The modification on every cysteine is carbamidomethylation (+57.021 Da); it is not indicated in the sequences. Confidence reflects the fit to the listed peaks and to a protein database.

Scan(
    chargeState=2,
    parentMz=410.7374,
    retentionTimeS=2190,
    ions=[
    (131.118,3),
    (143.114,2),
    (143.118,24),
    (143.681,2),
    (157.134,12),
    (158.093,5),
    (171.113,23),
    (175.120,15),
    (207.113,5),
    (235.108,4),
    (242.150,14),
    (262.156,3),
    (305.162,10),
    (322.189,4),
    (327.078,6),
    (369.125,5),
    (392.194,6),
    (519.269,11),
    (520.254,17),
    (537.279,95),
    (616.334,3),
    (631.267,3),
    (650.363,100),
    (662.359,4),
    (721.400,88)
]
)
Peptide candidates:
#1 VAIQSFR (confidence 99%)
Modified residues: none; Chemical formula: C37H61N11O10; Theoretical neutral mass: 819.4603 Da; Bond coverage: 5 of 6; Species: Mus musculus; Measured neutral mass: 819.460 Da; Stretches of unproven order: Q4-S5
Identified fragments: a2+ (143.118); y1-NH3+ (158.093); b2+ (171.113); y1+ (175.120); SF-CO internal (207.113); SF internal (235.108); IQ internal (242.150); y2-NH3+ (305.162); y2+ (322.189); y3-NH3+ (392.194); y4-H2O+ (519.269); y4-NH3+ (520.254); y4+ (537.279); y5+ (650.363); y6+ (721.400)

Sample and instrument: The sample comes from Mus musculus. Recorded for this sample: material: soleus muscle fiber sarcoplasm, laser-microdissected; extract: tryptic digest. Proteins were proteolysed with trypsin. The spectra were recorded on Q Exactive.